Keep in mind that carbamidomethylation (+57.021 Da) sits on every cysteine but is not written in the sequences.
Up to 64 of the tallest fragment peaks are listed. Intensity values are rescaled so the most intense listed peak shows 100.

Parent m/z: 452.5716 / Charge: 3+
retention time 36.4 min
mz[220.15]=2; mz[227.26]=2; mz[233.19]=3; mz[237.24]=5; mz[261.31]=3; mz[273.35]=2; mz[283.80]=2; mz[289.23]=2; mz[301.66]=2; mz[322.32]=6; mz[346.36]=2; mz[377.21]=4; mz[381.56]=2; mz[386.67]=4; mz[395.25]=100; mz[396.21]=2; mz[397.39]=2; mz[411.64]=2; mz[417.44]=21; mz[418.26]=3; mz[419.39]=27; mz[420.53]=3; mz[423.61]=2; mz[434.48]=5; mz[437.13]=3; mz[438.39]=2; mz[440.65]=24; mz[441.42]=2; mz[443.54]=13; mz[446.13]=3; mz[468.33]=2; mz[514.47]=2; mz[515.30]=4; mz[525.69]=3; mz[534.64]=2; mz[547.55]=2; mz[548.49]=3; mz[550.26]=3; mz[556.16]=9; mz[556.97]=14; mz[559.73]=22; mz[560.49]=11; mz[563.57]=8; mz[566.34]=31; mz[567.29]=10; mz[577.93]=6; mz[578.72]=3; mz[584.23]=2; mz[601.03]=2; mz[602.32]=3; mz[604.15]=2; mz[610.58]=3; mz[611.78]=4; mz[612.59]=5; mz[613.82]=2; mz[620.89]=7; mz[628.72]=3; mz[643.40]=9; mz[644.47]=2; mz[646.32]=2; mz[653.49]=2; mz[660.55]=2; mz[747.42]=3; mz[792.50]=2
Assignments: no assignments
Proposed peptides: unassigned
Observed mass: 1354.693 Da

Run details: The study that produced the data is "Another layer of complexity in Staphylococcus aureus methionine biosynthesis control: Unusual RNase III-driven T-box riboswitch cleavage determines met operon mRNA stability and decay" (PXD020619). Taxonomy: Staphylococcus aureus subsp. aureus str. Newman. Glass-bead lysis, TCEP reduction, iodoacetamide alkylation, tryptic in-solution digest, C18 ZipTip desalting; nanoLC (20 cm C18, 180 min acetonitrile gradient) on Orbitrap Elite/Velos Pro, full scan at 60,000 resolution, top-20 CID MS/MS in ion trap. Cleavage enzyme: trypsin. Fragmentation by CID. The fragment scans are low resolution (about ±0.5 m/z).